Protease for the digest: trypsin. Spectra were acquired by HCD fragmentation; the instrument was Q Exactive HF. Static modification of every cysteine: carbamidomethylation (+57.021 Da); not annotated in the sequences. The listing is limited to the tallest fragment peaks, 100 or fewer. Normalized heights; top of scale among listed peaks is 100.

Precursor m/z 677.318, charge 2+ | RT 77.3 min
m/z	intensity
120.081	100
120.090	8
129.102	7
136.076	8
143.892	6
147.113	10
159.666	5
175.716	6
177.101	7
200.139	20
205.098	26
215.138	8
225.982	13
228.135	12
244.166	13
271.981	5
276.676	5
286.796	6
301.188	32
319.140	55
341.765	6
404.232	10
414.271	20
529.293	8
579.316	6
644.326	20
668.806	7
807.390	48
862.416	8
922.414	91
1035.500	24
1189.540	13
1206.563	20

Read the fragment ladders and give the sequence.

The neutral mass is 1352.621 Da for the 2+ precursor at m/z 677.318.

For the y series, read from the C-terminus and start from water plus a proton (19.018):
y1 147.113: +128.095 = K
y2 244.166: +97.053 = P
y3 301.188: +57.022 = G
y4 414.271: +113.083 = L/I
y5 529.293: +115.022 = D
y6 644.326: +115.033 = D
y7 807.390: +163.064 = Y
y8 922.414: +115.024 = D
y9 1035.500: +113.086 = L/I
y11 1206.563: +171.063 = a gap that may be G + N (this step gives no order)
Difference between MH+ and the last y ion: 147.07 = F

b-ion series, N-terminus onward, starting at 1.007 (a proton):
b2 205.098: +204.091 = a gap that may be F + G (this step gives no order)
b3 319.140: +114.042 = N

Given the precursor mass, the b ion at 205.098 and the y ion at 1206.563 break bonds that are 57.03 apart: G

Matched peptide: FGNLDYDDIGPK. Calculated mass: 1352.625 Da. The steps do not tell L from I, so the letters chosen there are not shown by the ladders.

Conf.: firm, 99%
Peak annotations: 147.113 [y1], 244.166 [y2], 301.188 [y3], 414.271 [y4], 529.293 [y5], 644.326 [y6], 807.390 [y7], 922.414 [y8], 1035.500 [y9], 1206.563 [y11], 205.098 [b2], 319.140 [b3], 129.102 [y1-H2O], 1189.540 [y11-NH3], 177.101 [a2], 668.806 [parent-NH3(2+)], 200.139 [int NL-CO], 228.135 [int NL], 120.081 [imm. F], 136.076 [imm. Y]